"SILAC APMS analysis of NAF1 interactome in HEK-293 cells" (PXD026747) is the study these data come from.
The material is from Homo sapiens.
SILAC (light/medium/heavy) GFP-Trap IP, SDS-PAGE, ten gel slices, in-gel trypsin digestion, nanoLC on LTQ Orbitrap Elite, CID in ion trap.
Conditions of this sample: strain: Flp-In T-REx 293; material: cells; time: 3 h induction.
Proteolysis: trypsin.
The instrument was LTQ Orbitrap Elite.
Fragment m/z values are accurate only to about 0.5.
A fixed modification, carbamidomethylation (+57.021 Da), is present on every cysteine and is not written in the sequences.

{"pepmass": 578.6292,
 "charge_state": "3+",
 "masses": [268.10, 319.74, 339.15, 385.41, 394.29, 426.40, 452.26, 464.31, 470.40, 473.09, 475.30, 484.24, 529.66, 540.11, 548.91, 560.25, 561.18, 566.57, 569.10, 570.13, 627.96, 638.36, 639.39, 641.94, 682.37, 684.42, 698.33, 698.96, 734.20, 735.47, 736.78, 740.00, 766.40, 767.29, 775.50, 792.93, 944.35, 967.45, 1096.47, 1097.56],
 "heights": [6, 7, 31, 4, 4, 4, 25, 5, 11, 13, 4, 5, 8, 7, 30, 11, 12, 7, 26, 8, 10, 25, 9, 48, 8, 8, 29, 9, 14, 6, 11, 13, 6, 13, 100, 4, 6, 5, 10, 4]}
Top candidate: ALANMHESLEWLASR(+6.02) (prob. 99%)
Modified residues: a heavy SILAC label on R15
Share of listed intensity explained: 63%
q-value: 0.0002
Source protein: Exocyst complex component 4 (EXOC4, Q96A65)
Protein positions: 709-723
Species: Homo sapiens
Order not shown by the fragments: A1-L2, N4-E10, S14-R15
Fragment assignments: y(2) at 268.10; y(3) at 339.15; y(4) at 452.26; y(9)^2 or b(10)^2 at 548.91; y(5) at 638.36; y(5) M+1 at 639.39; b(11)^2 at 641.94; b(12)^2 at 698.33; b(13)^2 at 734.20; y(12)^2 at 740.00; y(13)-18^2 at 766.40; b(7) or y(6) at 767.29; y(13)^2 at 775.50; b(10) or y(9) at 1096.47